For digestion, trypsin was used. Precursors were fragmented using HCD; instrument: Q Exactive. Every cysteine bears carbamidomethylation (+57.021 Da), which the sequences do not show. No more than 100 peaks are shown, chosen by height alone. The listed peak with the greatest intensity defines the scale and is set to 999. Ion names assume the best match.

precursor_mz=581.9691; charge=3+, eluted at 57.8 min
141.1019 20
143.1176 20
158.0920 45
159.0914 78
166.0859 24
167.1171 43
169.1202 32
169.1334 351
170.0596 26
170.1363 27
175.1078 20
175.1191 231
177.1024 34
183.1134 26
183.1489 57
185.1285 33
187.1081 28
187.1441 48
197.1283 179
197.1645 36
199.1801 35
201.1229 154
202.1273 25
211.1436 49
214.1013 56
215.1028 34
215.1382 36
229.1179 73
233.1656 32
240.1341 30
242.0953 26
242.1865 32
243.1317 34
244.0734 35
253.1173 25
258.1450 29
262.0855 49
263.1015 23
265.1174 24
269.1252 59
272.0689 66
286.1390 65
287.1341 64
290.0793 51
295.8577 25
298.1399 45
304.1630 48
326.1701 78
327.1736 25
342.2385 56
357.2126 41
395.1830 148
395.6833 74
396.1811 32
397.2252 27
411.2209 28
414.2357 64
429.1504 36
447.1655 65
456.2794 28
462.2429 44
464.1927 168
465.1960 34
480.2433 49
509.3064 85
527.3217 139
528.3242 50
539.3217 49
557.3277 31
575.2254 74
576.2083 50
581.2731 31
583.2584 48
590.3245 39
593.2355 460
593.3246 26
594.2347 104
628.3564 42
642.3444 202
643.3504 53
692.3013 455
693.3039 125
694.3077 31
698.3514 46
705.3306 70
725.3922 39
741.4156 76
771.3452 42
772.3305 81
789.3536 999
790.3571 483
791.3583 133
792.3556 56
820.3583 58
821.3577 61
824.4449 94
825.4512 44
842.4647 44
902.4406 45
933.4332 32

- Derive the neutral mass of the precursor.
  The calculation (m/z − 1.00728) × 3 returns 1742.885 Da.

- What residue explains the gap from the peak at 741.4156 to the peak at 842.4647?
  A gap of 101.0491 fits threonine (T), residue mass 101.0477.

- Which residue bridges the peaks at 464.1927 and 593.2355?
  Gap of 129.0428 observed, consistent with residue mass 129.0426 for glutamate (E).

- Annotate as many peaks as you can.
  y1-NH3: 158.0920
int PV-CO: 169.1334
int PV-CO iso1: 170.1363
y1: 175.1191
int VT-H2O: 183.1134
int LP-CO: 183.1489
int DV-CO: 187.1081
int TL-CO: 187.1441
int PV: 197.1283
int VT: 201.1229
int VT iso1: 202.1273
int LP: 211.1436
int DV: 215.1028
int TL: 215.1382
int ID: 229.1179
int LK: 242.1865
a3: 258.1450
int EC-CO: 262.0855
int EC-H2O: 272.0689
b3: 286.1390
y2-NH3: 287.1341
int EC: 290.0793
y2: 304.1630
int PVE: 326.1701
int PVE iso1: 327.1736
int KID: 357.2126
y6 2+: 395.1830
y6 2+ iso1: 395.6833
y6 2+ iso2: 396.1811
b4: 414.2357
y3-NH3: 447.1655
int KIDV: 456.2794
y3: 464.1927
y3 iso1: 465.1960
b5-H2O: 509.3064
b5: 527.3217
b5 iso1: 528.3242
y4-H2O: 575.2254
y4-NH3: 576.2083
y4: 593.2355
y4 iso1: 594.2347
b6: 642.3444
b6 iso1: 643.3504
y5: 692.3013
y5 iso1: 693.3039
y5 iso2: 694.3077
b7: 741.4156
y6-H2O: 771.3452
y6-NH3: 772.3305
y6: 789.3536
y6 iso1: 790.3571
y6 iso2: 791.3583
y6 iso3: 792.3556
b8-H2O: 824.4449
b8-H2O iso1: 825.4512
b8: 842.4647
y7: 902.4406

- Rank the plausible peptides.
  - DGLKIDVTLPVECER: 99%

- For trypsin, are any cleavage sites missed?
  1 in total, after K4.

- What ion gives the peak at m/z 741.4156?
  Ion: b7. m/z: 741.4156. Corresponds to the first 7 residues (DGLKIDV), charge 1+.

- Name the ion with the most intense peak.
  What appears at m/z 789.3536 is y6, namely the last 6 residues (PVECER), charge 1+.